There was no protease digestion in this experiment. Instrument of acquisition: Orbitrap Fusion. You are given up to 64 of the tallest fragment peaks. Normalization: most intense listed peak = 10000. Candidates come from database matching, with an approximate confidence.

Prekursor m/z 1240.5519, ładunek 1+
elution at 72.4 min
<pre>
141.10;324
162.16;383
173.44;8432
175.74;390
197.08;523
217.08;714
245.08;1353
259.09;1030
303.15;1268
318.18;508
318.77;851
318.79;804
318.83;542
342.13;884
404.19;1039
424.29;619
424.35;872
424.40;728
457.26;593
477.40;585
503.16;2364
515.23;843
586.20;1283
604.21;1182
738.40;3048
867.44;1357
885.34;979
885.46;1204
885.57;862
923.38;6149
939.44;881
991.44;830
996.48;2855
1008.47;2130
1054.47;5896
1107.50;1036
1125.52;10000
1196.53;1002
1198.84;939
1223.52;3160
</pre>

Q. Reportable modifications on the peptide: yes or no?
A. None.

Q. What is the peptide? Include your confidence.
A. DEEETYRLW
Estimated confidence: 99%
Not ruled out: n/a

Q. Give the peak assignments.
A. y2 +LW = 318.18 | y5 +TYR = 738.40 | y6 +E = 867.44 | y7 +E = 996.48 | y8 +E = 1125.52 | b2 +DE = 245.08 | b4 +EE = 503.16 | b5 +T = 604.21 | b7 +YR = 923.38 | y8-H2O = 1107.50 | b5-H2O = 586.20 | a2 = 217.08 | parent-NH3 = 1223.52 | EE internal = 259.09

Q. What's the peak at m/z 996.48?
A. The peak at m/z 996.48 is y7: the last 7 residues (EETYRLW), charge 1+.

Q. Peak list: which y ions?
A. y2, y5, y6, y7 and y8.

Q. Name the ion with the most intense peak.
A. Peak at m/z 1125.52, assigned y8: the last 8 residues (EEETYRLW), charge 1+.

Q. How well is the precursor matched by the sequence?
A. Theoretical m/z = 1240.5481, thus error = +3.1 ppm.